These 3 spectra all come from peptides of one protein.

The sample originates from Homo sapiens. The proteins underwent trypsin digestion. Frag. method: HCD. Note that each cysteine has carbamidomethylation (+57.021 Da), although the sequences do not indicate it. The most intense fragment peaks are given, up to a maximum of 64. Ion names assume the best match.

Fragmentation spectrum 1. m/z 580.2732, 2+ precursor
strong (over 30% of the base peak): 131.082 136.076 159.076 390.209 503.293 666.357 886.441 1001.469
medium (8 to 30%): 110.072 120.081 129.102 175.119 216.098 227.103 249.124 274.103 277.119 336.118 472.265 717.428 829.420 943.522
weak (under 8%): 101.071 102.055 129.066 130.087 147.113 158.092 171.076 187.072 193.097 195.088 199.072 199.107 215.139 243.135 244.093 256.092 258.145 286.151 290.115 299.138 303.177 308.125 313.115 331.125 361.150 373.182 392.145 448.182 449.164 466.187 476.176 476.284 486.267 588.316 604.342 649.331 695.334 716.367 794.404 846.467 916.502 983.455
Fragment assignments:
175.12 y1
303.18 y2
390.21 y3
503.29 y4
666.36 y5
829.42 y6
886.44 y7
1001.47 y8
159.08 b2
274.10 b3
331.13 b4
158.09 y1-NH3
286.15 y2-NH3
373.18 y3-NH3
486.27 y4-NH3
649.33 y5-NH3
983.46 y8-H2O
256.09 b3-H2O
313.12 b4-H2O
476.18 b5-H2O
131.08 a2
187.07 int(AN(+0.98))
216.10 int(SQ)
244.09 int(AN(+0.98)G)
336.12 int(N(+0.98)GY)
101.07 immonium Q
136.08 immonium Y
First choice: SAN(+0.98)GYYLSQR
Probability correct: 0.99
Alternatives: none found

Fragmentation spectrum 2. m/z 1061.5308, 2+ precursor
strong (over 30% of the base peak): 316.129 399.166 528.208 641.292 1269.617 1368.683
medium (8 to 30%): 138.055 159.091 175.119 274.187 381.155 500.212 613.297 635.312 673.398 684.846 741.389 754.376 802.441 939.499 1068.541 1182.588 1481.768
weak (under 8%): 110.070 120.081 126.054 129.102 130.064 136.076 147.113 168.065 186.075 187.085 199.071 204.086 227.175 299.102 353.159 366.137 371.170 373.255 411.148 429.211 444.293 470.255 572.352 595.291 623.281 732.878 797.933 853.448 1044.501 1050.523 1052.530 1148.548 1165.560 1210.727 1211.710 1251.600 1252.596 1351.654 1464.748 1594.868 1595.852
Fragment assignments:
175.12 y1
274.19 y2
373.26 y3
444.29 y4
572.35 y5
673.40 y6
802.44 y7
939.50 y8
1068.54 y9
1182.59 y10
1269.62 y11
635.31 y11++
1368.68 y12
684.85 y12++
1481.77 y13
741.39 y13++
797.93 y14++
399.17 b3
528.21 b4
641.29 b5
754.38 b6
853.45 b7
1050.52 y9-H2O
1251.60 y11-H2O
1252.60 y11-NH3
1351.65 y12-NH3
1464.75 y13-NH3
732.88 y13-NH3++
381.16 b3-H2O
623.28 b5-H2O
1165.56 b10-H2O
371.17 a3
500.21 a4
613.30 a5
1052.53 p-H2O++
227.18 int(IL)
316.13 int(WE)
429.21 int(WEI)
110.07 immonium H
159.09 immonium W
First choice: (-17.03)-QTWEILVSNEHETQAVVR
Probability correct: 0.99
Alternatives: none found

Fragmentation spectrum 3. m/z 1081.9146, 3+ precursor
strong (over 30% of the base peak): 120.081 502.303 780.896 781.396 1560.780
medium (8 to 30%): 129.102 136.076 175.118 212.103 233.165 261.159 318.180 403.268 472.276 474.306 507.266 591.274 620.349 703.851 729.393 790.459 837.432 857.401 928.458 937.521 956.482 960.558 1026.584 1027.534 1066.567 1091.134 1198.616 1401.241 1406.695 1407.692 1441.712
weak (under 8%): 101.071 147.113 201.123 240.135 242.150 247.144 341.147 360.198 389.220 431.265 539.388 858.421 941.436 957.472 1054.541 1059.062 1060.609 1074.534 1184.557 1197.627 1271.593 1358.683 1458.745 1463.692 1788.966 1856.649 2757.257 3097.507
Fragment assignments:
175.12 y1
360.20 y3
507.27 y4
620.35 y5
790.46 y7
937.52 y8
1066.57 y9
1406.70 y12
703.85 y12++
1560.78 y14
780.90 y14++
837.43 y15++
261.16 b2
318.18 b3
431.27 b4
502.30 b5
1026.58 b10
1027.53 y19-NH3++
233.17 a2
403.27 a4
474.31 a5
201.12 int(SL)
212.10 int(PN)
242.15 int(GIA)
341.15 int(PNE)
120.08 immonium F
781.40 y14++ iso1
1407.69 y12 iso1
First choice: FLGIAPNSLLM(+15.99)ANVILPGPNEEFGILFANR
Probability correct: 0.99
Alternatives: none found

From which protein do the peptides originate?
Fascin-3 (FSCN3, Q9NQT6).

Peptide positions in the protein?
QTWEILVSNEHETQAVVR (48-65), SANGYYLSQR (312-321), FLGIAPNSLLMANVILPGPNEEFGILFANR (357-386).

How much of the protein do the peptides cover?
The sequence coverage is 58 of 498 residues, equal to 12%.